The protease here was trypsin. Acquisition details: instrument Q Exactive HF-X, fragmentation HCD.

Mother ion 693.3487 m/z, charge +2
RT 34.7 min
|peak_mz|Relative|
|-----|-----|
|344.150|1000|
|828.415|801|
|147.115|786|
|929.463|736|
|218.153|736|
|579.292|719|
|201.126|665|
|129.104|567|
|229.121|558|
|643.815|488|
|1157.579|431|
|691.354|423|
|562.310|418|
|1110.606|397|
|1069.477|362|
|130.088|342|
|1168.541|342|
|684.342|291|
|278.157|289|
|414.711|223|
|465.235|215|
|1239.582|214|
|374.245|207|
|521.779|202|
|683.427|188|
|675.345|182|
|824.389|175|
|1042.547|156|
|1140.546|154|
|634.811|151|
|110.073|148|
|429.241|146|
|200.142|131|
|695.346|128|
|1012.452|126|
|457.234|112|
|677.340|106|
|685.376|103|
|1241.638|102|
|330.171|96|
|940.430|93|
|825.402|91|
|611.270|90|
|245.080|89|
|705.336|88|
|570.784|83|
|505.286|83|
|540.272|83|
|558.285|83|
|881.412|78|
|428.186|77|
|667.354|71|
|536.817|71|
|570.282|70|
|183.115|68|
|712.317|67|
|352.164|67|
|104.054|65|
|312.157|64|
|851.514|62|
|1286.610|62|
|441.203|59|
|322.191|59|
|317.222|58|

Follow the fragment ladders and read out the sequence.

The neutral mass of the precursor (m/z 693.3487, 2+) is 1384.683 Da.

The y series goes from the C-terminus, and its starting value is water plus a proton (19.018):
y1 147.115: +128.097 = K
y2 218.153: +71.038 = A
y3 317.222: +99.069 = V
y4 374.245: +57.023 = G
y5 505.286: +131.041 = M
y6 562.310: +57.024 = G
y7 691.354: +129.044 = E
y8 828.415: +137.061 = H
y9 929.463: +101.048 = T
y10 1042.547: +113.084 = L/I
y11 1157.579: +115.032 = D
Final y -> MH+: 228.11 = maybe D + L/I, or E + V, or M + P; order not shown

b ions in order from the N-terminus, measured from a proton (1.007):
b2 229.121: +228.114 = maybe D + L/I, or E + V; order not shown
b3 344.150: +115.029 = D
b4 457.234: +113.084 = L/I
b5 558.285: +101.051 = T
b6 695.346: +137.061 = H
b7 824.389: +129.043 = E
b8 881.412: +57.023 = G
b9 1012.452: +131.040 = M
b10 1069.477: +57.025 = G
b11 1168.541: +99.064 = V
b12 1239.582: +71.041 = A
Last b ion to MH+ minus water: 128.10 = K

These steps get as far as [gap 228.114]DLTHEGMGVAK, leaving the gaps open. Leu and Ile weigh the same, so both are written L.

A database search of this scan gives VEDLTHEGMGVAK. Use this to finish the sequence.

Gap 228.114 -> VE (228.111)
Whole peptide: calculated 1384.666 Da, measured 1384.683.

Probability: 99%
Peak labels: 104.054 (imm. M) | 110.073 (imm. H) | 129.104 (y1-H2O+) | 130.088 (y1-NH3+) | 147.115 (y1+) | 200.142 (y2-H2O+) | 201.126 (a2+) | 218.153 (y2+) | 229.121 (b2+) | 245.080 (int. ED) | 312.157 (int. DLT-H2O) | 317.222 (y3+) | 330.171 (int. DLT) | 344.150 (b3+) | 374.245 (y4+) | 414.711 (y8++) | 429.241 (a4+) | 457.234 (b4+) | 465.235 (y9++) | 505.286 (y5+) | 521.779 (y10++) | 540.272 (b5-H2O+) | 558.285 (b5+) | 562.310 (y6+) | 570.282 (y11-H2O++) | 570.784 (y11-NH3++) | 579.292 (y11++) | 634.811 (y12-H2O++) | 643.815 (y12++) | 667.354 (a6+) | 677.340 (b6-H2O+) | 684.342 (parent-H2O++) | 691.354 (y7+) | 695.346 (b6+) | 824.389 (b7+) | 828.415 (y8+) | 881.412 (b8+) | 929.463 (y9+) | 1012.452 (b9+) | 1042.547 (y10+) | 1069.477 (b10+) | 1140.546 (y11-NH3+) | 1157.579 (y11+) | 1168.541 (b11+) | 1239.582 (b12+)